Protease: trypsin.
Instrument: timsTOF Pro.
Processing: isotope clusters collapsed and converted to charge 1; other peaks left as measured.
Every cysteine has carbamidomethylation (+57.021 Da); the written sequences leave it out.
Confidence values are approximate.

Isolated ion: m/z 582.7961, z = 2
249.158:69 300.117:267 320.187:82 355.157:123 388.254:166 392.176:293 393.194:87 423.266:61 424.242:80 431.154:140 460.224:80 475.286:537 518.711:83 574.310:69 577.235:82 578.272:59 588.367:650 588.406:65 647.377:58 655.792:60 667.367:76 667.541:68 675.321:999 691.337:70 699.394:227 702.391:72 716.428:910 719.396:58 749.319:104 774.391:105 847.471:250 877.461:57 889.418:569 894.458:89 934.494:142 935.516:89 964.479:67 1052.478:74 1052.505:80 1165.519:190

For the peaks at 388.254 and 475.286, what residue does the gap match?
The interval measures 87.032 and matches serine (S), residue mass 87.032.

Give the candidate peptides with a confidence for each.
ETSMQISGALK (0.99)

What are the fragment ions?
- 300.117: b(3)-H2O
- 388.254: y(4)
- 424.242: y(8)^2
- 431.154: b(4)-H2O
- 460.224: int. SMQI
- 475.286: y(5)
- 577.235: b(5)
- 588.367: y(6)
- 699.394: y(7)-NH3
- 716.428: y(7)
- 847.471: y(8)
- 934.494: y(9)

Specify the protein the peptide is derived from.
Fibrous sheath-interacting protein 2 (Fsip2, A2ARZ3), residues 5440 to 5450.

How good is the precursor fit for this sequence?
Theoretical m/z 582.8001; mass error -6.8 ppm.

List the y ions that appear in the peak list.
y4, y5, y6, y7, y8 and y9.

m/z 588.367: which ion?
Peak m/z 588.367 -> y(6): the last 6 residues (ISGALK), charge 1+.